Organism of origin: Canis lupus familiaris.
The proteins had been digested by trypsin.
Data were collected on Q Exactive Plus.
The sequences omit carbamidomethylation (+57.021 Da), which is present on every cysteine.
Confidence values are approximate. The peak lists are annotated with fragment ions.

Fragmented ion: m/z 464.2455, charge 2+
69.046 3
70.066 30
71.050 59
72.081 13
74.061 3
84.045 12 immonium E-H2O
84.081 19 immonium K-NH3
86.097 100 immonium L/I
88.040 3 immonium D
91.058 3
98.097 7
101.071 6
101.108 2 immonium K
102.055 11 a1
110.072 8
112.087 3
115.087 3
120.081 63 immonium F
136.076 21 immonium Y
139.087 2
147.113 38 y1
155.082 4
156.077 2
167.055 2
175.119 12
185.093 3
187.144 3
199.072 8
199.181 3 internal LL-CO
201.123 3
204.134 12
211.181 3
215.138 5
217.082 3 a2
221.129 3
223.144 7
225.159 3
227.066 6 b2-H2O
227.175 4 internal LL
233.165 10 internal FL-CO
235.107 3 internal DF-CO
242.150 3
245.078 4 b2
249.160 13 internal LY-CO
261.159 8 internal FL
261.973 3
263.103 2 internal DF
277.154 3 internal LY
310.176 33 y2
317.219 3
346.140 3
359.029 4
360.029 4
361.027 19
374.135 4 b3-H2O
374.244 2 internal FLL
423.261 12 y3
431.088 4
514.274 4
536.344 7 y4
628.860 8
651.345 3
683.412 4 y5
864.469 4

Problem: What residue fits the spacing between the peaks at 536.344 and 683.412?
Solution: The spacing of 147.068 matches phenylalanine (F), whose residue mass is 147.068.

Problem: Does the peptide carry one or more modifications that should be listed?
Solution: Negative.

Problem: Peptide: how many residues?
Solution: The peptide has 7 residues.

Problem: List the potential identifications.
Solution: EDFLLYK (98%)

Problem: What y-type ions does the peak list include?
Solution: y1, y2, y3, y4 and y5.

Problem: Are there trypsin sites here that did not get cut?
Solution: It has none.

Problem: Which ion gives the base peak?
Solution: The peak at m/z 86.097 comes from immonium L/I, that is, the immonium ion of leucine or isoleucine.

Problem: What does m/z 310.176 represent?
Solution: m/z 310.176 is due to y2, that is, the last 2 residues (YK), charge 1+.